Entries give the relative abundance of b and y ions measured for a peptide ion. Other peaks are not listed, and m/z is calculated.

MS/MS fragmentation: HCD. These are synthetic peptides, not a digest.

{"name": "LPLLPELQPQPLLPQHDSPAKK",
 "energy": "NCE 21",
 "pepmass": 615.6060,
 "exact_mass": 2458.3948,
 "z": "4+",
 "mz": [211.144, 324.228, 437.312, 444.254, 504.267, 519.291, 560.809, 561.977, 617.351, 663.408, 665.878, 675.037, 729.907, 776.492, 778.433, 904.550, 1007.527],
 "abundance": [1, 3, 8, 7, 2, 84, 2, 1, 1, 21, 100, 4, 1, 15, 75, 34, 2],
 "assignment": ["b2", "b3", "b4", "y12^3+", "y9^2+", "y14^3+", "y10^2+", "y15^3+", "y11^2+", "b6", "y12^2+", "y18^3+", "y13^2+", "b7", "y14^2+", "b8", "y9"]}

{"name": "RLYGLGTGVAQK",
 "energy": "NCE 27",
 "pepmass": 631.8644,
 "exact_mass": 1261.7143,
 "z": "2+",
 "mz": [147.113, 270.192, 275.171, 346.208, 409.730, 433.256, 445.277, 459.264, 490.277, 494.782, 502.298, 558.812, 603.346, 660.383, 761.430, 818.452, 830.473, 917.520, 988.557, 1106.620, 1116.616],
 "abundance": [33, 2, 22, 37, 7, 4, 12, 16, 2, 9, 6, 2, 18, 16, 15, 44, 3, 69, 100, 5, 60],
 "assignment": ["y1", "b2", "y2", "y3", "b8^2+", "b3", "y4", "b9^2+", "b4", "b10^2+", "y5", "b11^2+", "y6", "b6", "b7", "b8", "y9", "b9", "b10", "y11", "b11"]}

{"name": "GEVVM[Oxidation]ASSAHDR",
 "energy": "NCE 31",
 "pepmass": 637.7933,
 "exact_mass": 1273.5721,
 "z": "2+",
 "mz": [175.119, 187.071, 286.140, 290.146, 385.208, 427.205, 445.693, 495.227, 498.242, 532.244, 544.761, 585.274, 603.281, 672.306, 743.343, 890.378, 989.447],
 "abundance": [19, 41, 85, 10, 12, 15, 47, 68, 14, 5, 34, 26, 4, 69, 100, 93, 34],
 "assignment": ["y1", "b2", "b3", "y2", "b4", "y3", "y8^2+", "y9^2+", "y4", "b5", "y10^2+", "y5", "b6", "y6", "y7", "y8", "y9"]}

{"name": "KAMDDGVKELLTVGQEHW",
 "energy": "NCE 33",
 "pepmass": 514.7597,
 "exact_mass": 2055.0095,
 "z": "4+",
 "mz": [200.139, 205.097, 300.132, 328.643, 331.180, 342.156, 378.177, 423.213, 428.701, 434.564, 446.207, 471.199, 480.261, 487.734, 499.268, 541.785, 544.276, 561.234, 572.294, 599.257, 600.818, 618.255, 651.342, 656.279, 717.324, 755.347, 845.419, 856.395, 974.461, 1087.545],
 "abundance": [5, 16, 2, 5, 4, 38, 9, 1, 1, 4, 8, 16, 2, 17, 1, 1, 44, 8, 6, 8, 17, 3, 11, 100, 26, 20, 5, 6, 2, 1],
 "assignment": ["b2", "y1", "y4^2+", "y5^2+", "b3", "y2", "y6^2+", "b8^2+", "y7^2+", "b12^3+", "b4", "y3", "y12^3+", "b9^2+", "y13^3+", "y9^2+", "b10^2+", "b5", "b16^3+", "y4", "b11^2+", "b6", "b12^2+", "y5", "b7", "y6", "b8", "y7", "b9", "b10"]}

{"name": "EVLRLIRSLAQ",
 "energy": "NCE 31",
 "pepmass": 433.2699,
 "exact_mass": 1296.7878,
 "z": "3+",
 "mz": [147.076, 218.114, 229.118, 440.790, 478.804, 484.306, 535.346, 540.848, 574.331, 576.367, 584.880, 687.415],
 "abundance": [72, 12, 6, 8, 8, 16, 62, 30, 10, 100, 32, 4],
 "assignment": ["y1", "y2", "b2", "b7^2+", "y8^2+", "b8^2+", "y9^2+", "b9^2+", "y5", "b10^2+", "y10^2+", "y6"]}

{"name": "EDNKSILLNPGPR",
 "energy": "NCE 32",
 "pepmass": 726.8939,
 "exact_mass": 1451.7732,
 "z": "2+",
 "mz": [175.119, 245.077, 272.172, 329.193, 359.120, 426.246, 487.215, 540.289, 547.838, 574.247, 604.859, 653.373, 662.373, 687.331, 766.457, 800.415, 879.541, 913.499, 966.573, 1027.542, 1094.668],
 "abundance": [3, 6, 4, 3, 3, 36, 5, 29, 7, 9, 10, 34, 4, 5, 60, 3, 49, 1, 100, 2, 7],
 "assignment": ["y1", "b2", "y2", "y3", "b3", "y4", "b4", "y5", "y10^2+", "b5", "y11^2+", "y6", "y12^2+", "b6", "y7", "b7", "y8", "b8", "y9", "b9", "y10"]}